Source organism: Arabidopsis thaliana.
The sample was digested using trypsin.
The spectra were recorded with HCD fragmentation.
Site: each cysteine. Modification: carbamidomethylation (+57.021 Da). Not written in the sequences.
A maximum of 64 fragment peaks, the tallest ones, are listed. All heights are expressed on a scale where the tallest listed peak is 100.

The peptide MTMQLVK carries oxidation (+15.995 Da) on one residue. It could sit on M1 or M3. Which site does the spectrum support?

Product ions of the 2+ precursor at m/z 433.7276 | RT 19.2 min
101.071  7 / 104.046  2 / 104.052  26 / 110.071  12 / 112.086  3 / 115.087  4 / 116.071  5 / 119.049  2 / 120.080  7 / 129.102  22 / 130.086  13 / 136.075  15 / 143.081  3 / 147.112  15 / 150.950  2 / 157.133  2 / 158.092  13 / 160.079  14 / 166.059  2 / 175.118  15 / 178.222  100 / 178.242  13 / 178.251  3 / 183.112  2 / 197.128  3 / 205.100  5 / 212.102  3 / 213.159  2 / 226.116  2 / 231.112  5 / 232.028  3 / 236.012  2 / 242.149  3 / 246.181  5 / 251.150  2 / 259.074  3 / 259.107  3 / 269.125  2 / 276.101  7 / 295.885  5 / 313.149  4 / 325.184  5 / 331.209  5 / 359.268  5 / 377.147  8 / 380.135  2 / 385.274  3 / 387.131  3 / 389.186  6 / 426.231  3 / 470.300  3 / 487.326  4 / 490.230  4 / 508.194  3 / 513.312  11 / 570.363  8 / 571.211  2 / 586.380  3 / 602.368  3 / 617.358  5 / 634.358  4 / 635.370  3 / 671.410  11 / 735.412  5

ion(s): y5 at 634.358 and y6 at 735.412 | fits: M3 | does not fit: M1. Assigned site M3: MTM[Oxidation]QLVK.

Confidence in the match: 0.99
Fragment ions:
| m/z | ion |
|---|---|
| 101.071 | imm Q |
| 104.052 | imm M |
| 129.102 | y1-H2O |
| 130.086 | y1-NH3 |
| 147.112 | y1 |
| 205.100 | a2 |
| 246.181 | y2 |
| 359.268 | y3 |
| 380.135 | b3 |
| 470.300 | y4-NH3 |
| 487.326 | y4 |
| 508.194 | b4 |
| 570.363 | y5-CH4SO |
| 634.358 | y5 |
| 671.410 | y6-CH4SO |
| 735.412 | y6 |